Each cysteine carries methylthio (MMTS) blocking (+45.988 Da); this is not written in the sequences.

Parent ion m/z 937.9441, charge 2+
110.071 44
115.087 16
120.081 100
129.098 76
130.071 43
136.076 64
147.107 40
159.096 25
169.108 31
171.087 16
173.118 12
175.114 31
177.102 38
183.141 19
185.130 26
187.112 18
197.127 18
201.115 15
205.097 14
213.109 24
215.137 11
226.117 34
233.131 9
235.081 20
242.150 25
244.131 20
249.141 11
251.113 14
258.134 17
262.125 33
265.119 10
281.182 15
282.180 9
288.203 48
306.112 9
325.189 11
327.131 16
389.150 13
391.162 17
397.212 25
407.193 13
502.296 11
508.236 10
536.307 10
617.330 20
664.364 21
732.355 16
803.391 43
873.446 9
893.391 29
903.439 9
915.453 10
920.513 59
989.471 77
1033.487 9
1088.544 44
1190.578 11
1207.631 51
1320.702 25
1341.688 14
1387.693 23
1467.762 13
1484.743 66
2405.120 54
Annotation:
mz,ion
288.20,y2+
502.30,y4+
617.33,y5+
732.36,y6+
803.39,y7+
989.47,y8+
1088.54,y9+
1387.69,y12+
1484.74,y13+
391.16,b3+
282.18,int(PAL)
397.21,int(PALD)
120.08,imm F
Best hit: FNEPALDVWADDVDLR (prob. 99%)
Mods: none
Calculated mass: 1873.8846 Da
Precursor mass error: -5.9 ppm
Explained intensity: 30%
Bond coverage: 9 of 15
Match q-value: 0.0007
Neutral mass: 1873.874 Da
Residues whose order the peaks leave open: F1-E3, A5-D7, V13-D14, L15-R16

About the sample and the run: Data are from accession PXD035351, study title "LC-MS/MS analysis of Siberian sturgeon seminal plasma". In terms of species, the sample is from Acipenser baerii. The sample: material: seminal plasma; treatment: LH-RH injection. Peptides were generated by digestion with trypsin. What were the spectra measured on? Orbitrap Exploris 480.